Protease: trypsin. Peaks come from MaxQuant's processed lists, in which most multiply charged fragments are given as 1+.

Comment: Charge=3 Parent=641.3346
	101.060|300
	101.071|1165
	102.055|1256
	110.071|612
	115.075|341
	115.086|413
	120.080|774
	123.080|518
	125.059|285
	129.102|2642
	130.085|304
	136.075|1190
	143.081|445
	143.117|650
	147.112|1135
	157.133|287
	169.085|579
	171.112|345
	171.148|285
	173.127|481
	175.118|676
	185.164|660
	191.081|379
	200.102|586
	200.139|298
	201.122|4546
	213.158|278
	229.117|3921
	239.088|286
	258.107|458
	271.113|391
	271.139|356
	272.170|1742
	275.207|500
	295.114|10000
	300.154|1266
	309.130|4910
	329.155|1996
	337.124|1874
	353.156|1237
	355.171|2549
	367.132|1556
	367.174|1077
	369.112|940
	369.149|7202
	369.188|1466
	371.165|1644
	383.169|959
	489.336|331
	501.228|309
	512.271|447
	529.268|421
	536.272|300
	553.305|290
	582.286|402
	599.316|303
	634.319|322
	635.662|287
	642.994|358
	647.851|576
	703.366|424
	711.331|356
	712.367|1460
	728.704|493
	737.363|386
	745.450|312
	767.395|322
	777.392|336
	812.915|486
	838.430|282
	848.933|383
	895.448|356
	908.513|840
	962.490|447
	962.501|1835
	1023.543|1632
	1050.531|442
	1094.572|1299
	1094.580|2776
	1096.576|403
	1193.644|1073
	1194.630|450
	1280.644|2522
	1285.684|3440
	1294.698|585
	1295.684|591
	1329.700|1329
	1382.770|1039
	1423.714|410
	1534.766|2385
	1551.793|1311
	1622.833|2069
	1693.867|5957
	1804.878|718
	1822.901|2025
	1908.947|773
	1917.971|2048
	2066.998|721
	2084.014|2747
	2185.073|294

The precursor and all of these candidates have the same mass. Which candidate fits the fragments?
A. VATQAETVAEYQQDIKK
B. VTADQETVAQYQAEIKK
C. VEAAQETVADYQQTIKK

Candidate C.

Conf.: 99%
Fragment matches:
101.07	imm Q
102.06	imm E
129.10	y1-H2O
130.09	y1-NH3
136.08	imm Y
147.11	y1
201.12	a2
229.12	b2
271.14	internal-AAQ
275.21	y2
300.15	b3
489.34	y4
512.27	y8++
635.66	precursor-NH3+++
647.85	y11++
703.37	y12-H2O++
711.33	b7-H2O
712.37	y12++
745.45	y6
767.40	y13-H2O++
838.43	y15-H2O++
908.51	y7
1023.54	y8
1094.58	y9
1193.64	y10
1294.70	y11
1534.77	y13-NH3
1551.79	y13
1622.83	y14
1693.87	y15
1804.88	y16-H2O
1822.90	y16